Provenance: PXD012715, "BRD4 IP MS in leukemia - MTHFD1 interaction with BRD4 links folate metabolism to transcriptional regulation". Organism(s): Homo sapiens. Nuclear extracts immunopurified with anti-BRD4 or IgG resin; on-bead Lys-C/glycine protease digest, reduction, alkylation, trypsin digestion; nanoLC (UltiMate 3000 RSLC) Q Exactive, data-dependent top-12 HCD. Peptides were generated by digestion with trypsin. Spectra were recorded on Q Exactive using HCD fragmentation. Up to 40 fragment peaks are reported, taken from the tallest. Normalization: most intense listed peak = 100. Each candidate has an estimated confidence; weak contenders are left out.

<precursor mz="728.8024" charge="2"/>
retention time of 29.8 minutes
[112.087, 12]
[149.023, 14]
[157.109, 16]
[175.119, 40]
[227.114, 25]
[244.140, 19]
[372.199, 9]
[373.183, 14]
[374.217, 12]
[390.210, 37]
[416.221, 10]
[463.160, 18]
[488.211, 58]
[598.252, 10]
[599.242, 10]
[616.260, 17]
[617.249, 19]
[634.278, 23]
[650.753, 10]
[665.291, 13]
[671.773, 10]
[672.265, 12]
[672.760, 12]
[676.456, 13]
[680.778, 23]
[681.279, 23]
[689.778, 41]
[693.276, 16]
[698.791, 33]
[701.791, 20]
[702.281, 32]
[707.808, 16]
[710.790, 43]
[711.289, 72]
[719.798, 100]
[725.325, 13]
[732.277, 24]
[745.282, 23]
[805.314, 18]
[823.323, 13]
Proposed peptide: SREDEDALEQAR with a calcium ion in place of two protons (+37.947 Da) (unlocalised)
ID confidence: 90%
Taxon: Homo sapiens
Precursor neutral mass: 1455.590 Da
Matched peaks: 719.798 prec-H2O++ | 488.211 b4 | 175.119 y1 | 227.114 b2-NH3 | 732.277 b6 | 617.249 b5 | 244.140 b2 | 157.109 y1-H2O | 373.183 b3 | 823.323 y7-NH3 | 725.325 y6 | 112.087 imm(R-NH3) | 374.217 y3 | 599.242 b5-H2O